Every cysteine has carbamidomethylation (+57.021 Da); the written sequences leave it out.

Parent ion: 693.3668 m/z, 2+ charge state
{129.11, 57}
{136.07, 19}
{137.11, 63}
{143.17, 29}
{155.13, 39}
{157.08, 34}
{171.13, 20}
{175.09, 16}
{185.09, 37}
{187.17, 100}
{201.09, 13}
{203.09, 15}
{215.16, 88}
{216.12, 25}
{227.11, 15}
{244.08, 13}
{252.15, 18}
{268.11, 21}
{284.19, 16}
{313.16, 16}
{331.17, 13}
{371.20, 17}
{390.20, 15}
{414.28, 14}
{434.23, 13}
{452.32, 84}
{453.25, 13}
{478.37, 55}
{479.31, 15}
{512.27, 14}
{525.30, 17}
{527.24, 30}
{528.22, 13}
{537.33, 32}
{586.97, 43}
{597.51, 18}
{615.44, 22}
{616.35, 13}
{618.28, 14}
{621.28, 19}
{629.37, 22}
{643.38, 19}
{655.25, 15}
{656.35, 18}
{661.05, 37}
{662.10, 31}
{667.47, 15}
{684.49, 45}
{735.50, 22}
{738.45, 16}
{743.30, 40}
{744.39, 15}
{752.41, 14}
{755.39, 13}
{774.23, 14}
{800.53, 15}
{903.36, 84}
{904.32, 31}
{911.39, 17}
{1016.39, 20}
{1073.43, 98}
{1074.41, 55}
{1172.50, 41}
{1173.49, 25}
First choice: GVADDQGQHPLLK(+8.01)
Assignment confidence: 0.99
Lower-ranked matches: n/a
Modified residues: a heavy SILAC label on K13
Elemental formula: C53[13C]6H96N16[15N]2O20
Cleavages seen: 7 of 12
Measured neutral mass: 1384.719 Da
Stretches of unproven order: G1-V2, A3-Q6, P10-L11
Labelled peaks:
| m/z | ion |
|---|---|
| 129.11 | a2 |
| 137.11 | y1-H2O |
| 155.13 | y1 |
| 157.08 | b2 |
| 268.11 | y2 |
| 478.37 | y4 |
| 479.31 | y4 13C |
| 615.44 | y5 |
| 643.38 | b7 |
| 684.49 | parent-H2O^2 |
| 743.30 | y6 or a8 |
| 800.53 | y7 |

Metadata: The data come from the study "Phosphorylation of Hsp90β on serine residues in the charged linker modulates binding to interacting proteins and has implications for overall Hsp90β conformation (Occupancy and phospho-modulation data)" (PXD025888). This one is from Homo sapiens. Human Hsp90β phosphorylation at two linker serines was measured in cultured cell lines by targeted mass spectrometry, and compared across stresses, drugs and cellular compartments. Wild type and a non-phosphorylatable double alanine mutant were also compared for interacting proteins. The instrument was Orbitrap Fusion. Fragment tolerance: 0.5 m/z.